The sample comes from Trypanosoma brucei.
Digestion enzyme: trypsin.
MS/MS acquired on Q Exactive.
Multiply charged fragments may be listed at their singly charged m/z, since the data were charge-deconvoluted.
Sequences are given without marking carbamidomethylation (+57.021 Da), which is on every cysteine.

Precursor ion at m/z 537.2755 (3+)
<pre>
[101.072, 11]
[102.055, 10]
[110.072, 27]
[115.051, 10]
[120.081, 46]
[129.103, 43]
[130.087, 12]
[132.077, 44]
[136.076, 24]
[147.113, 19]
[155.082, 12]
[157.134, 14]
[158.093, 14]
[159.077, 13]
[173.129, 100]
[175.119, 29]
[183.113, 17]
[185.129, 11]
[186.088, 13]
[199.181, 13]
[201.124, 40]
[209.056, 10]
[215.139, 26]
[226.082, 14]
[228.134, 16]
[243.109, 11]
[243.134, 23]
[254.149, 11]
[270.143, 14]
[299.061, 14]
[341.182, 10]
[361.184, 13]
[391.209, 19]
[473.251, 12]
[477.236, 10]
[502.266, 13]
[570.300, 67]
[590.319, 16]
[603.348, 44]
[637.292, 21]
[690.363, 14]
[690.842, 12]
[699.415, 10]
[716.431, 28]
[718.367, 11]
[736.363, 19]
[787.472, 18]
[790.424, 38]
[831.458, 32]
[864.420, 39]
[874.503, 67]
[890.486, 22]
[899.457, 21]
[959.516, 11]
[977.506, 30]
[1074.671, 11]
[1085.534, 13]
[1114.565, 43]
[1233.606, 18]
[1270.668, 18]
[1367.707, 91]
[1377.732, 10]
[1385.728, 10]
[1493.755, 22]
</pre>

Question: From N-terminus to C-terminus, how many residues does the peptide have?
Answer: Number of residues: 14.

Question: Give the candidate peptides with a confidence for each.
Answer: NQPGVHIQVFEGER
Posterior probability: 99%
Not ruled out: none close

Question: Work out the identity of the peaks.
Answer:
1367.71 y(12)
120.08 imm. F
1114.57 y(9)
864.42 y(7)
977.51 y(8)
175.12 y(1)
110.07 imm. H
637.29 y(5)
391.21 PGVH internal
736.36 y(6)
158.09 y(1)-NH3
226.08 b(2)-NH3
361.18 y(3)
243.11 b(2)
254.15 PGV internal
101.07 imm. Q
102.06 imm. E

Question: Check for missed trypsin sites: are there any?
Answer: None were missed.

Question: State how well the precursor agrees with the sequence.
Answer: That is an error of +2.4 ppm, since the calculated m/z is 537.2742.